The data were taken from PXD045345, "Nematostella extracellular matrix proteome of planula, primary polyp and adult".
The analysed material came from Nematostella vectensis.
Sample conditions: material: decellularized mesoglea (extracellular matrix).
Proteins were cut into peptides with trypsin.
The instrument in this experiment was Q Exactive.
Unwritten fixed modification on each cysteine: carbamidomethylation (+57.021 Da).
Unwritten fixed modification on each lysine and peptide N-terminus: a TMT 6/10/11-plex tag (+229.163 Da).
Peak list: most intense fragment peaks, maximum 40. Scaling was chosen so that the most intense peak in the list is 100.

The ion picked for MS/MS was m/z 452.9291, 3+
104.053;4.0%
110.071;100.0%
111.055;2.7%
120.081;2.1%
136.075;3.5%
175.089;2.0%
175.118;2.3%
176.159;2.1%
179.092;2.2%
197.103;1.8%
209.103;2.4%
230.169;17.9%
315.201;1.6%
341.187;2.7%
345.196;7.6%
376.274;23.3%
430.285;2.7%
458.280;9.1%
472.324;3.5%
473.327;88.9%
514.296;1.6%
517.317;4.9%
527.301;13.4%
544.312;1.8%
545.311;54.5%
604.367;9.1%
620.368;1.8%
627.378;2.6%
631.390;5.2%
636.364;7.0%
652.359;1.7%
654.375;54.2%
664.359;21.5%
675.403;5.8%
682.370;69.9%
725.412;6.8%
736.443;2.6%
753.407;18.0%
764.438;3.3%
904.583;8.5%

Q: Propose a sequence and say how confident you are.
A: {"DLSHAMPK": 0.99}

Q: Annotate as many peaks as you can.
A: 110.07 = immonium H; 473.33 = y2; 682.37 = b4; 545.31 = b3; 654.38 = a4; 376.27 = y1; 664.36 = b4-18; 753.41 = b5; 230.17 = cleaved tag; 527.30 = b3-18; 458.28 = b2; 604.37 = y3; 345.20 = b1; 725.41 = a5; 675.40 = y4; 517.32 = a3; 104.05 = immonium M; 430.29 = a2; 209.10 = internal-HA

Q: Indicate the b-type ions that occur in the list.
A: b1, b2, b3, b4 and b5.

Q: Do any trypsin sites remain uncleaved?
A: Missed cleavages: none.

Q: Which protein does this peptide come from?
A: Uncharacterized protein (NEMVEDRAFT_v1g241132, A7RW91), residues 296 to 303.